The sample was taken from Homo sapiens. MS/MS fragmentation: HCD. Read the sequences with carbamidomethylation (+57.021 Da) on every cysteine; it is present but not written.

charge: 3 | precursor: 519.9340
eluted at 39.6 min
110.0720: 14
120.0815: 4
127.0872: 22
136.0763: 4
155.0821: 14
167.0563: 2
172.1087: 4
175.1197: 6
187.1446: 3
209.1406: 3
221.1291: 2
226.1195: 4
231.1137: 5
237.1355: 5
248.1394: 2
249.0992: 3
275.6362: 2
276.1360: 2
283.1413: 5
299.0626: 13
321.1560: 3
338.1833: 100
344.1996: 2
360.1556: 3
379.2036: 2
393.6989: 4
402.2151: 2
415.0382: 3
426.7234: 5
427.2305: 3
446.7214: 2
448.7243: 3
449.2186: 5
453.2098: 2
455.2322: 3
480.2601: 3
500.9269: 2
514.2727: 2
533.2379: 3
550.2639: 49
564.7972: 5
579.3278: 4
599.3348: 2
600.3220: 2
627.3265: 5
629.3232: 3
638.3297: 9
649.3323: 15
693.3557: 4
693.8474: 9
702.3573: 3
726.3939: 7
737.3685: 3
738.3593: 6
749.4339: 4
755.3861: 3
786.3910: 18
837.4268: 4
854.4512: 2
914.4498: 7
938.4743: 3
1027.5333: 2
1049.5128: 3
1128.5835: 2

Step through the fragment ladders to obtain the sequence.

The precursor ion (m/z 519.9340, charge 3+) has a neutral mass of 1556.780 Da.

In the y series, reading runs from the C-terminus and begins at water plus a proton (19.018):
y1 175.1197: +156.1019 = R
y2 338.1833: +163.0636 = Y
y3 453.2098: +115.0265 = D
y4 550.2639: +97.0541 = P
y5 649.3323: +99.0684 = V
y6 786.3910: +137.0587 = H
y7 914.4498: +128.0588 = Q
y8 1027.5333: +113.0835 = L/I
y9 1128.5835: +101.0502 = T
Taking the last y ion from MH+ leaves 429.20 = a gap of unknown composition

b-ion series, N-terminus onward, starting at 1.007 (a proton):
b2 155.0821: +154.0748 = tentatively G + P, order unknown
b3 283.1413: +128.0592 = Q

Across the two ladders, b 283.1413 to the complement of y 1128.5835: 147.07 = F

That gives [154.0748]QFTLQHVPDYR; these steps do not settle the rest. Each L may be isoleucine.

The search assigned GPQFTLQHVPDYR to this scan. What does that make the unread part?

- GP: calculated 154.074, observed 154.0748
The whole peptide comes to 1556.774 Da, against 1556.780 measured.

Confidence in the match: 0.99
Ions assigned:
mz,ion
110.0720,imm H
120.0815,imm F
127.0872,a2
136.0763,imm Y
155.0821,b2
175.1197,y1
209.1406,int. HV-CO
226.1195,int. PQ
237.1355,int. HV
248.1394,int. QF-CO
275.6362,y4++
276.1360,int. QF
283.1413,b3
321.1560,y2-NH3
338.1833,y2
393.6989,y6++
446.7214,b8-NH3++
448.7243,y7-H2O++
449.2186,y7-NH3++
453.2098,y3
455.2322,b8++
480.2601,int. TLQH
500.9269,y12+++
514.2727,y8++
533.2379,y4-NH3
550.2639,y4
564.7972,y9++
629.3232,y10-H2O++
638.3297,y10++
649.3323,y5
693.3557,y11-H2O++
693.8474,y11-NH3++
702.3573,y11++
786.3910,y6
914.4498,y7
1027.5333,y8
1128.5835,y9